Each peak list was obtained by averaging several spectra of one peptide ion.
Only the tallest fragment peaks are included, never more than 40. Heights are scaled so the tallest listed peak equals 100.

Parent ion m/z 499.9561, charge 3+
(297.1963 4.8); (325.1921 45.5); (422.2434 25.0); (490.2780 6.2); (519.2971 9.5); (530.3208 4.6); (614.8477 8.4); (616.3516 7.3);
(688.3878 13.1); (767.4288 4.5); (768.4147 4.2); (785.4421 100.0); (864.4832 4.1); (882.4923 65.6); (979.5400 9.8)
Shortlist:
1. RPAPPPPPGTIIER (0.99)
Elemental formula: C68H112N20O18
Backbone bonds with an ion: 7 of 13
Annotated peaks: a3+ (297.1963) | b3+ (325.1921) | b4+ (422.2434) | y9++ (490.2780) | b5+ (519.2971) | y4+ (530.3208) | b6+ (616.3516) | y6+ (688.3878) | y7-H2O+ (767.4288) | y7-NH3+ (768.4147) | y7+ (785.4421) | y8-H2O+ (864.4832) | y8+ (882.4923) | y9+ (979.5400)

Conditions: Sample from Zea mays. Precursor fragmentation: CID.